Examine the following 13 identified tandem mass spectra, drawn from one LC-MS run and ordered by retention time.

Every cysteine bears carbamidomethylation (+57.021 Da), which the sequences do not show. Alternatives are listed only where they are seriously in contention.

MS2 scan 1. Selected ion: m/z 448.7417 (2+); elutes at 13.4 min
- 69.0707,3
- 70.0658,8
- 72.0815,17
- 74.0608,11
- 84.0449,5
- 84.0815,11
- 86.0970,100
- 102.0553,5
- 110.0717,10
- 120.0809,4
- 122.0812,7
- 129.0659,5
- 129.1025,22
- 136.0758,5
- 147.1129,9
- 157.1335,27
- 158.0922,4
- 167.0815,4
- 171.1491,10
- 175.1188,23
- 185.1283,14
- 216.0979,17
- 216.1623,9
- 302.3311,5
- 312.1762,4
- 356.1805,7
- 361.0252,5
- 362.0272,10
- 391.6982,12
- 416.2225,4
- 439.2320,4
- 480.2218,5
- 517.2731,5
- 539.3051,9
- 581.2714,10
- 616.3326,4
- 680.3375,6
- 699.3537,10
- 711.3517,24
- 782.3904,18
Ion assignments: 86.0970 -> immonium L/I | 110.0717 -> immonium H | 129.0659 -> internal AG | 157.1335 -> a_2 | 158.0922 -> y_1-NH3 | 175.1188 -> y_1 | 185.1283 -> b_2 | 312.1762 -> y_2 | 356.1805 -> y_6++ | 391.6982 -> y_7++ | 439.2320 -> precursor-H2O++ | 480.2218 -> internal DNLH | 539.3051 -> y_4 | 711.3517 -> y_6 | 782.3904 -> y_7
Proposed peptide: IAGDNLHR selected as M+1, high, 98%
Modifications: none
Calculated monoisotopic mass: 894.4672 Da
From protein: Putative Ser/Thr phosphatase 2C (QR46_1525, A0A132NWM8)
Organism: Giardia duodenalis
Order not fixed by the main ion series: G3-D4, N5-L6

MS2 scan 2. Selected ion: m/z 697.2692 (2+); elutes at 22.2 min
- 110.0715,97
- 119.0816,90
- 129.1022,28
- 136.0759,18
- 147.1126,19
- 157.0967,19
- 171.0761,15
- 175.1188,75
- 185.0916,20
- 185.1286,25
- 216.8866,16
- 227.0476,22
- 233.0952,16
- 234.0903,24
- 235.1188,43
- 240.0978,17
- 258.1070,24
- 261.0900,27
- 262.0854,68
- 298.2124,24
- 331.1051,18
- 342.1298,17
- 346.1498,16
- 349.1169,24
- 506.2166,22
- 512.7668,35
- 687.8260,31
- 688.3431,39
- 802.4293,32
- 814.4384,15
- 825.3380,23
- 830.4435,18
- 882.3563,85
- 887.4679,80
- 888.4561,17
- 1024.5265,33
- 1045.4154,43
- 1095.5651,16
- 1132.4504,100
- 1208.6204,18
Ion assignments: 136.0759 -> immonium Y | 175.1188 -> y_1 | 234.0903 -> a_2 | 262.0854 -> b_2 | 331.1051 -> b_3-H2O | 349.1169 -> b_3 | 506.2166 -> y_4 | 825.3380 -> y_7 | 882.3563 -> y_8 | 1045.4154 -> y_9 | 1132.4504 -> y_10
Proposed peptide: TCSYGGFDESDR, high, 99%
Modifications: only the fixed ones
Calculated monoisotopic mass: 1392.5252 Da
Order not fixed by the main ion series: T1-C2, G6-D8, E9-D11

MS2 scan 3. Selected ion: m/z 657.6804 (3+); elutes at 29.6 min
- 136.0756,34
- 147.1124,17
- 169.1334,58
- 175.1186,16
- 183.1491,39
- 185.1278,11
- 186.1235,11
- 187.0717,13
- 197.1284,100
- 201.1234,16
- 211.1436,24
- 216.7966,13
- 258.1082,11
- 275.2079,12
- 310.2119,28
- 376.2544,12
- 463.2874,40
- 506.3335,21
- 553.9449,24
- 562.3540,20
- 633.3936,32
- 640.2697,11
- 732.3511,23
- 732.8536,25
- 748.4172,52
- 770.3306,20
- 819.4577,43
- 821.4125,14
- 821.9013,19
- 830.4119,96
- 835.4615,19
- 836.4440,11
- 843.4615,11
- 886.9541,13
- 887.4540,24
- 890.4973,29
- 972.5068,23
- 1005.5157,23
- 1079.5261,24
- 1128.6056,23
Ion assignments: 147.1124 -> y_1 | 169.1334 -> a_2 | 183.1491 -> internal PL-CO | 187.0717 -> internal DA | 197.1284 -> b_2 | 211.1436 -> internal PL | 258.1082 -> internal DAA | 275.2079 -> y_2 | 310.2119 -> b_3 | 376.2544 -> y_3 | 463.2874 -> y_4 | 506.3335 -> b_5 | 553.9449 -> y_17+++ | 562.3540 -> y_5 | 633.3936 -> y_6 | 732.3511 -> y_15++ | 732.8536 -> y_15++ isotope | 748.4172 -> y_7 | 819.4577 -> y_8 | 821.4125 -> y_17-H2O++ | 821.9013 -> y_17-NH3++ | 830.4119 -> y_17++ | 835.4615 -> b_9 | 886.9541 -> y_18++ | 887.4540 -> y_18++ isotope | 890.4973 -> y_9 | 1005.5157 -> y_10 | 1079.5261 -> b_11
Proposed peptide: VPLPVGTGNEDAADAVSTKK selected as M+2, high, 99%
Modifications: none
Calculated monoisotopic mass: 1968.0164 Da
Order not fixed by the main ion series: V1-P2, P4-V5, G6-N9

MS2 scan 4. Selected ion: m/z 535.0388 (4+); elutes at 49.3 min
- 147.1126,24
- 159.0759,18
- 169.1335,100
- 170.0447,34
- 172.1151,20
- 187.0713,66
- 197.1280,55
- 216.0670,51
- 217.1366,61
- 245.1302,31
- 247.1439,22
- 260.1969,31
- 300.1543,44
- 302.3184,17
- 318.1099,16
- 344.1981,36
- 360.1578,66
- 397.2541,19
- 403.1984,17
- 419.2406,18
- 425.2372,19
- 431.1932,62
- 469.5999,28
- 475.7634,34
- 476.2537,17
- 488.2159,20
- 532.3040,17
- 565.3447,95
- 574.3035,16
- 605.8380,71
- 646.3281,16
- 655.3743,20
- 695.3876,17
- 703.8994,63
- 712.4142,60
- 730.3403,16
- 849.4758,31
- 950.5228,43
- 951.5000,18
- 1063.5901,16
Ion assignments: 147.1126 -> y_1 | 159.0759 -> internal DA-CO | 169.1335 -> internal PV-CO | 187.0713 -> internal DA | 197.1280 -> internal PV | 217.1366 -> a_2 | 245.1302 -> b_2 | 247.1439 -> internal VF | 260.1969 -> y_2 | 300.1543 -> internal IDA | 344.1981 -> internal PVF | 360.1578 -> b_3 | 397.2541 -> y_3 | 403.1984 -> a_4 | 419.2406 -> internal PAHL | 425.2372 -> y_7++ | 431.1932 -> b_4 | 469.5999 -> y_12+++ | 475.7634 -> y_8++ | 532.3040 -> y_9++ | 565.3447 -> y_5 | 605.8380 -> y_10++ | 655.3743 -> y_11++ | 695.3876 -> y_6-NH3 | 703.8994 -> y_12++ | 712.4142 -> y_6 | 730.3403 -> b_7 | 849.4758 -> y_7 | 950.5228 -> y_8 | 1063.5901 -> y_9
Proposed peptide: MIDAIGEPVFLTHFPAHLK selected as M+1, high, 99%
Modifications: none
Calculated monoisotopic mass: 2135.1238 Da
Order not fixed by the main ion series: M1-I2, I5-E7, P15-A16

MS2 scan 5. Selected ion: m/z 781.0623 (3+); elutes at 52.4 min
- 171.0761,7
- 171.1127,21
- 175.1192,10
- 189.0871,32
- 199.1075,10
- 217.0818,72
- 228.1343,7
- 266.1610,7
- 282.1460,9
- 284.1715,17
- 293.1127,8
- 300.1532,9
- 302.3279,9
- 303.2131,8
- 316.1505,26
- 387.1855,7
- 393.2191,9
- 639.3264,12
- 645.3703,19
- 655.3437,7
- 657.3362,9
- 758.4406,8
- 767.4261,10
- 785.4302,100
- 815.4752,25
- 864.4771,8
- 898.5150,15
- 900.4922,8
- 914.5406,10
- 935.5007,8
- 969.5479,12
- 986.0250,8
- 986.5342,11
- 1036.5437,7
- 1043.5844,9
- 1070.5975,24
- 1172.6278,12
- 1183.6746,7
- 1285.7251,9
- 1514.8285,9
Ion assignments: 171.1127 -> internal VA | 189.0871 -> a_2 | 217.0818 -> b_2 | 266.1610 -> y_2-H2O | 282.1460 -> internal EVA-H2O | 284.1715 -> y_2 | 293.1127 -> internal EY | 300.1532 -> internal EVA | 316.1505 -> b_3 | 387.1855 -> b_4 | 393.2191 -> y_7++ | 639.3264 -> internal PGTFVH | 767.4261 -> y_7-H2O | 785.4302 -> y_7 | 898.5150 -> y_8 | 969.5479 -> y_9 | 1070.5975 -> y_10 | 1183.6746 -> y_11 | 1514.8285 -> y_14-H2O
Proposed peptide: SEVAEYEFTTLTAIPGTFVHK selected as M+1, fairly high, 90%
Modifications: none
Calculated monoisotopic mass: 2339.1685 Da
From protein: Developmentally regulated GTP-binding protein 1 (QR46_0775, A0A132NYT1)
Organism: Giardia duodenalis
Order not fixed by the main ion series: S1-E2, E5-T10, P15-V19, H20-K21

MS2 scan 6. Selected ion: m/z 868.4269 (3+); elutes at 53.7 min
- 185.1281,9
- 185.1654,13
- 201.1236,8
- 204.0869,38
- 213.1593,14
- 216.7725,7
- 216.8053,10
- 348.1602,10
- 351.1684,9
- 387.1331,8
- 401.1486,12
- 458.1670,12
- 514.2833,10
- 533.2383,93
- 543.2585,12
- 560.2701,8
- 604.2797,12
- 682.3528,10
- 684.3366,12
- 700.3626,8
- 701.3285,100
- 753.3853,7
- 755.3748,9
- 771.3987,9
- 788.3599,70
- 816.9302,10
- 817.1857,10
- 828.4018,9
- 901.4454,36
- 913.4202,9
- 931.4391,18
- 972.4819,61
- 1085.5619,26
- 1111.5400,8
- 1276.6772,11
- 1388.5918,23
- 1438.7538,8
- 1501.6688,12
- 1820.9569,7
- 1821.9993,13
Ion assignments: 185.1281 -> internal IA | 185.1654 -> a_2 | 201.1236 -> internal LS | 213.1593 -> b_2 | 351.1684 -> y_6++ | 387.1331 -> internal PCE | 458.1670 -> internal APCE | 514.2833 -> b_5 | 533.2383 -> y_4 | 604.2797 -> y_5 | 682.3528 -> b_6-H2O | 700.3626 -> b_6 | 701.3285 -> y_6 | 753.3853 -> b_7-H2O | 771.3987 -> b_7 | 788.3599 -> y_7 | 901.4454 -> y_8 | 913.4202 -> b_8-H2O | 931.4391 -> b_8 | 972.4819 -> y_9 | 1085.5619 -> y_10
Proposed peptide: LVEATWACPGM[Oxidation]DGLIALSPAPCEK selected as M+1, fairly high, 90%
Modifications: oxidation on M11
Calculated monoisotopic mass: 2601.2277 Da
Order not fixed by the main ion series: L1-V2, E3-T5, P9-L14, P21-K24

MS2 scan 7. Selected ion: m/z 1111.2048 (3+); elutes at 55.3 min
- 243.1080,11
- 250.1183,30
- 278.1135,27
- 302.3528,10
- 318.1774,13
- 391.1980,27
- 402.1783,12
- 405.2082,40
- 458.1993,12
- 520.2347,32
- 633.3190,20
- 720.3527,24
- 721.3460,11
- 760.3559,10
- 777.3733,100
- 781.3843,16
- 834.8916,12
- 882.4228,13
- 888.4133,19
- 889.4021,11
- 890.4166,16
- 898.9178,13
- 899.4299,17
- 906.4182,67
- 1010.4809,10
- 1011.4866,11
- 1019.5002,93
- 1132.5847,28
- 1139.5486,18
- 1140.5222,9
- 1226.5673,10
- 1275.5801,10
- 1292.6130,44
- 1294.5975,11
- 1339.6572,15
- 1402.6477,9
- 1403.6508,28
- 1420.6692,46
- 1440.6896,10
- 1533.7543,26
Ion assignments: 243.1080 -> internal NQ | 250.1183 -> a_2 | 278.1135 -> b_2 | 318.1774 -> y_3 | 391.1980 -> b_3 | 402.1783 -> internal IQC | 405.2082 -> y_4 | 458.1993 -> internal TNNQ | 520.2347 -> y_5 | 633.3190 -> y_6 | 720.3527 -> y_7 | 760.3559 -> y_8-NH3 | 777.3733 -> y_8 | 781.3843 -> b_6 | 834.8916 -> b_14++ | 882.4228 -> b_7 | 888.4133 -> y_9-H2O | 890.4166 -> b_15-NH3++ | 898.9178 -> b_15++ | 906.4182 -> y_9 | 1010.4809 -> b_8 | 1011.4866 -> b_8 isotope | 1019.5002 -> y_10 | 1132.5847 -> y_11 | 1139.5486 -> b_9 | 1226.5673 -> b_10 | 1275.5801 -> y_12-NH3 | 1292.6130 -> y_12 | 1339.6572 -> b_11 | 1402.6477 -> y_13-H2O | 1403.6508 -> y_13-NH3 | 1420.6692 -> y_13 | 1440.6896 -> b_12 | 1533.7543 -> y_14
Proposed peptide: NYLKDFTQESLTNNQIQCILEGSLDSNGK selected as M+2, high, 99%
Modifications: only the fixed ones
Calculated monoisotopic mass: 3328.5881 Da
Order not fixed by the main ion series: N1-Y2, K4-F6, N27-K29

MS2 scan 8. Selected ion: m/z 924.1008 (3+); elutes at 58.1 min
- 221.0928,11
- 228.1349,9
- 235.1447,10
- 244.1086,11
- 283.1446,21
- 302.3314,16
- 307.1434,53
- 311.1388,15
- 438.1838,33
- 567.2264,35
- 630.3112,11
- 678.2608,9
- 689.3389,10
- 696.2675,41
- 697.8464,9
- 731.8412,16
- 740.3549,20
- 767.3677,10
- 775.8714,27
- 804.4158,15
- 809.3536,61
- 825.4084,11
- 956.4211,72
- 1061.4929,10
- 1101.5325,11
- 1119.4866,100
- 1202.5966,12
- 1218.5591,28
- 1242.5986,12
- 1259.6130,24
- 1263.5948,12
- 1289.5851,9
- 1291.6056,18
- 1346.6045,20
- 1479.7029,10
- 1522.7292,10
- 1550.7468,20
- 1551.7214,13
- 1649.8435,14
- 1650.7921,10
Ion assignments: 221.0928 -> internal GY | 228.1349 -> internal GAV | 244.1086 -> b_2 | 283.1446 -> internal YF-CO | 307.1434 -> y_2 | 311.1388 -> internal YF | 438.1838 -> y_3 | 567.2264 -> y_4 | 630.3112 -> b_12++ | 678.2608 -> y_5-H2O | 696.2675 -> y_5 | 731.8412 -> b_14-NH3++ | 740.3549 -> b_14++ | 767.3677 -> b_15-NH3++ | 775.8714 -> b_15++ | 804.4158 -> b_7 | 809.3536 -> y_6 | 825.4084 -> b_16++ | 956.4211 -> y_7 | 1119.4866 -> y_8 | 1202.5966 -> b_11 | 1218.5591 -> y_9 | 1242.5986 -> b_12-NH3 | 1259.6130 -> b_12 | 1289.5851 -> y_10 | 1291.6056 -> y_23++ | 1346.6045 -> y_11 | 1479.7029 -> b_14 | 1550.7468 -> b_15
Proposed peptide: WGGSFIRPEATGYGAVYFLEEMCK selected as M+2, high, 99%
Modifications: only the fixed ones
Calculated monoisotopic mass: 2767.2774 Da
Order not fixed by the main ion series: G3-R7, P8-T11, C23-K24

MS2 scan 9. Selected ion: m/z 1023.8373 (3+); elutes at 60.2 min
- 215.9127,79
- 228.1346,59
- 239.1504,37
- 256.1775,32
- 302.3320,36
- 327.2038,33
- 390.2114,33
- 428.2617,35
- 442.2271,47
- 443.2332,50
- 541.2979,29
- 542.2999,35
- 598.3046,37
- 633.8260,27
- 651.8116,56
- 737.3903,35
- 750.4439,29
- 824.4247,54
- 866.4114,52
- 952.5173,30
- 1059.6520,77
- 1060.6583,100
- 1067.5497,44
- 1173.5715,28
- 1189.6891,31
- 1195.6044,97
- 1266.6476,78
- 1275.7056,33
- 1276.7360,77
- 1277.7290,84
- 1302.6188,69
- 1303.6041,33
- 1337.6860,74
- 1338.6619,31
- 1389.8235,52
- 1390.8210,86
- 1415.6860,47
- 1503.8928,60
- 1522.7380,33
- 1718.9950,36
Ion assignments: 239.1504 -> b_2-NH3 | 256.1775 -> b_2 | 390.2114 -> y_3 | 598.3046 -> y_11++ | 633.8260 -> y_12++ | 651.8116 -> b_11++ | 737.3903 -> y_6 | 824.4247 -> y_7 | 866.4114 -> b_15++ | 952.5173 -> y_8 | 1067.5497 -> y_9 | 1173.5715 -> b_10 | 1195.6044 -> y_11 | 1266.6476 -> y_12 | 1302.6188 -> b_11 | 1337.6860 -> y_13 | 1415.6860 -> b_12 | 1522.7380 -> y_15
Proposed peptide: VRPFAECLAEEIMNAAAGADKSYAISQR selected as M+1, fairly high, 90%
Modifications: only the fixed ones
Calculated monoisotopic mass: 3067.4855 Da
From protein: SSU ribosomal protein S7P/S5 (QR46_4271, A0A132NNV5)
Organism: Giardia duodenalis
Order not fixed by the main ion series: V1-R2, P3-E10, N14-A15, G18-A19, Y23-I25, S26-R28

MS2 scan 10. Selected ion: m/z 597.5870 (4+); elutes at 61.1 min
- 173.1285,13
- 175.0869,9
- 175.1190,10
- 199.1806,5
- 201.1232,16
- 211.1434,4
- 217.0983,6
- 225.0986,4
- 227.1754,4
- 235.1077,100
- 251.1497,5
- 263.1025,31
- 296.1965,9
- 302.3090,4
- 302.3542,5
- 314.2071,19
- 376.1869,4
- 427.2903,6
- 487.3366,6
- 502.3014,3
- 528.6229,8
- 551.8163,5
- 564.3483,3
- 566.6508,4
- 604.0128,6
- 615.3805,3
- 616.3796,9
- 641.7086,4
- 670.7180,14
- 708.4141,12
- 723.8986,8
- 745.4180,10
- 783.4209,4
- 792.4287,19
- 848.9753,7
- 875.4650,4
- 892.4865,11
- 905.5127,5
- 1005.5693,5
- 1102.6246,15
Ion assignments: 173.1285 -> internal LS-CO | 175.1190 -> y_1 | 199.1806 -> internal LL-CO | 201.1232 -> internal LS | 211.1434 -> internal PL | 225.0986 -> internal HS | 227.1754 -> internal LL | 235.1077 -> a_2 | 251.1497 -> internal IH | 263.1025 -> b_2 | 296.1965 -> internal LSL-H2O | 314.2071 -> internal LSL | 376.1869 -> b_3 | 427.2903 -> internal LSLL | 487.3366 -> y_4 | 528.6229 -> y_13+++ | 551.8163 -> y_9++ | 604.0128 -> y_15+++ | 616.3796 -> y_5 | 641.7086 -> y_16+++ | 670.7180 -> y_17+++ | 708.4141 -> y_18+++ | 723.8986 -> y_12++ | 745.4180 -> y_6 | 783.4209 -> y_13-H2O++ | 792.4287 -> y_13++ | 848.9753 -> y_14++ | 875.4650 -> y_7-NH3 | 892.4865 -> y_7 | 905.5127 -> y_15++ | 1005.5693 -> y_8 | 1102.6246 -> y_9
Proposed peptide: DFLSLLIHSEKPLFEEALKR selected as M+2, high, 99%
Modifications: none
Calculated monoisotopic mass: 2384.3104 Da
Order not fixed by the main ion series: D1-F2, S9-K11, A17-K19

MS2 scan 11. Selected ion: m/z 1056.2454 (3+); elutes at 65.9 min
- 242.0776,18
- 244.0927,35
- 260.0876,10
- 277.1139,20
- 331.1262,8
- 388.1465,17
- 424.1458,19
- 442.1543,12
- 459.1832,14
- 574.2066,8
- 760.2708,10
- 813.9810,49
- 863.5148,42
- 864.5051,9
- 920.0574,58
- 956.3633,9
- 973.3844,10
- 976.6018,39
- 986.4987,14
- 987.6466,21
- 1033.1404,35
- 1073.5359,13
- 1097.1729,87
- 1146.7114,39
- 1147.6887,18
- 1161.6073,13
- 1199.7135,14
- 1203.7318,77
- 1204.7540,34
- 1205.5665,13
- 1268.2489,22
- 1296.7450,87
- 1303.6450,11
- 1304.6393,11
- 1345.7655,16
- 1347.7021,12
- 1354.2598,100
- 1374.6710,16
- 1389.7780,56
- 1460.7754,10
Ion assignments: 242.0776 -> b_3-H2O | 244.0927 -> internal DQ | 260.0876 -> b_3 | 331.1262 -> internal SDQ | 388.1465 -> b_4 | 442.1543 -> b_5-NH3 | 459.1832 -> b_5 | 574.2066 -> b_6 | 760.2708 -> b_8 | 813.9810 -> y_15++ | 863.5148 -> y_16++ | 920.0574 -> y_17++ | 956.3633 -> b_10-NH3 | 973.3844 -> b_10 | 976.6018 -> y_18++ | 1033.1404 -> y_19++ | 1097.1729 -> y_20++ | 1146.7114 -> y_21++ | 1199.7135 -> y_11 | 1203.7318 -> y_22++ | 1268.2489 -> y_23++ | 1296.7450 -> y_24++ | 1345.7655 -> y_25-NH3++ | 1354.2598 -> y_25++ | 1389.7780 -> y_26++
Proposed peptide: GSDQADGENVQLIIVGLTRPDTTALLTVLR selected as M+1, fairly high, 90%
Modifications: none
Calculated monoisotopic mass: 3164.7041 Da
Order not fixed by the main ion series: G1-D3, G16-R19, P20-R30

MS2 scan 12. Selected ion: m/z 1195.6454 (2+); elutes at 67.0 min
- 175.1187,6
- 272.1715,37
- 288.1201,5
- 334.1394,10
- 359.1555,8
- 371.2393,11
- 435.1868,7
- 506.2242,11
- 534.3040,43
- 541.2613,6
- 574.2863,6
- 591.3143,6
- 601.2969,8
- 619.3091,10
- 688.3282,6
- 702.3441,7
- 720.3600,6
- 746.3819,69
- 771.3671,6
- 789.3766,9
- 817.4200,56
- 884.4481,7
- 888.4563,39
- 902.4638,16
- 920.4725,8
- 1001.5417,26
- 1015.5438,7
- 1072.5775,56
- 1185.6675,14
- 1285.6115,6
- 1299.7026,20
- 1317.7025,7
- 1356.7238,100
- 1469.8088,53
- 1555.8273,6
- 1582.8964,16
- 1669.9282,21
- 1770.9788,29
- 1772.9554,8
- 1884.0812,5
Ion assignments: 175.1187 -> y_1 | 272.1715 -> y_2 | 288.1201 -> internal TGE | 334.1394 -> internal GEF | 359.1555 -> b_4 | 371.2393 -> y_3 | 435.1868 -> internal TGEF | 506.2242 -> b_5 | 534.3040 -> y_4 | 591.3143 -> a_6 | 601.2969 -> b_6-H2O | 619.3091 -> b_6 | 702.3441 -> b_7-H2O | 720.3600 -> b_7 | 746.3819 -> y_6 | 789.3766 -> b_8-H2O | 817.4200 -> y_7 | 888.4563 -> y_8 | 902.4638 -> b_9-H2O | 920.4725 -> b_9 | 1001.5417 -> y_9 | 1015.5438 -> b_10-H2O | 1072.5775 -> y_10 | 1185.6675 -> y_11 | 1299.7026 -> y_12 | 1317.7025 -> b_13 | 1356.7238 -> y_13 | 1469.8088 -> y_14 | 1555.8273 -> b_16-NH3 | 1582.8964 -> y_15 | 1669.9282 -> y_16 | 1770.9788 -> y_17
Proposed peptide: ATGEFITSLIGNIALAAPDYVPR selected as M+1, high, 99%
Modifications: none
Calculated monoisotopic mass: 2388.2689 Da
From protein: Putative FYVE zinc finger protein (QR46_1299, A0A132NXC6)
Organism: Giardia duodenalis
Order not fixed by the main ion series: A1-E4, P18-D19

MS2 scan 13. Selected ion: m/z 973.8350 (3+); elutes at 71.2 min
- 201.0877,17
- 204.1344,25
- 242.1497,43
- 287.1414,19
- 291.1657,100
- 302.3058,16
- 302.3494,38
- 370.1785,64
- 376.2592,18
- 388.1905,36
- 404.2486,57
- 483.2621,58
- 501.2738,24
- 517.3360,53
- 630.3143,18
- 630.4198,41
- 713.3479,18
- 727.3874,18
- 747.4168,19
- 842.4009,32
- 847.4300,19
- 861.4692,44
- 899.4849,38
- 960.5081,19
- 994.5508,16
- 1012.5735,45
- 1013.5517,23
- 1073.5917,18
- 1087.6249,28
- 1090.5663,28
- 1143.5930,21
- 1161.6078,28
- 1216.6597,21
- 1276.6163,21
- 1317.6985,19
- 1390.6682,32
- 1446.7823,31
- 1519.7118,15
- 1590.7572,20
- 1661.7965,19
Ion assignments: 201.0877 -> internal AE | 204.1344 -> y_2 | 242.1497 -> b_2 | 291.1657 -> y_3 | 404.2486 -> y_4 | 517.3360 -> y_5 | 630.3143 -> y_12-NH3++ | 630.4198 -> y_6 | 727.3874 -> b_7 | 899.4849 -> b_9 | 994.5508 -> b_10-H2O | 1012.5735 -> b_10 | 1090.5663 -> y_10 | 1143.5930 -> b_11 | 1161.6078 -> y_11 | 1390.6682 -> y_13 | 1519.7118 -> y_14 | 1590.7572 -> y_15 | 1661.7965 -> y_16
Proposed peptide: LQTDLGVTALMIAAENDADDMVILLSGK selected as M+2, high, 99%
Modifications: none
Calculated monoisotopic mass: 2916.4824 Da
From protein: Protein 21.1 (QR46_2862, A0A132NSS7)
Organism: Giardia duodenalis
Order not fixed by the main ion series: L1-Q2, T3-V7, T8-A9, N16-D17, D19-V22, G27-K28

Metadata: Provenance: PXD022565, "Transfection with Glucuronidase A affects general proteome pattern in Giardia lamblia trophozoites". Taxonomy: Giardia duodenalis assemblage B. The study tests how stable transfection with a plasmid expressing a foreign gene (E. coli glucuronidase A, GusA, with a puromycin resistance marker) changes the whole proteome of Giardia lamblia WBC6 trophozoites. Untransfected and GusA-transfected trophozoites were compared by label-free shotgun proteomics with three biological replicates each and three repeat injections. Recorded for this sample: strain: WBC6; material: trophozoites; genotype: wild type (untransfected); medium: modified TYI-S-33. The protease used was trypsin. Spectra were recorded on Q Exactive HF using HCD fragmentation.